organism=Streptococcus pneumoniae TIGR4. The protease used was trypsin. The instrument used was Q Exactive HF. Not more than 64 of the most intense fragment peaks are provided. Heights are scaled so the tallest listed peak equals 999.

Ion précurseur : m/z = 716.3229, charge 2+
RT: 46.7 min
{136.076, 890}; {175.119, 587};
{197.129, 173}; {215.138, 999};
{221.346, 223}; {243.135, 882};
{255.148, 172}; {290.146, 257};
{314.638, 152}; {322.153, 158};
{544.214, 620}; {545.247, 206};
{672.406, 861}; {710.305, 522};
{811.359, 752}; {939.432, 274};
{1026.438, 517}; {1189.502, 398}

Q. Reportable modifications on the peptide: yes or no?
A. None.

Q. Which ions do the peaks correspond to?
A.
m/z 175.119: y1
m/z 290.146: y2
m/z 710.305: y6
m/z 811.359: y7
m/z 939.432: y8
m/z 1026.438: y9
m/z 1189.502: y10
m/z 243.135: b2
m/z 215.138: a2
m/z 136.076: immonium Y

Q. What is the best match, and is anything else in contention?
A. LEYSQTGSFEDR (almost certain, 99%)

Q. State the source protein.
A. Alpha-xylosidase (xylS, A0A2U3RXT9), residues 21 to 32 (other genes whose proteins hold it: 4).

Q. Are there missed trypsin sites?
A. No.

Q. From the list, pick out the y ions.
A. y1, y2, y6, y7, y8, y9 and y10.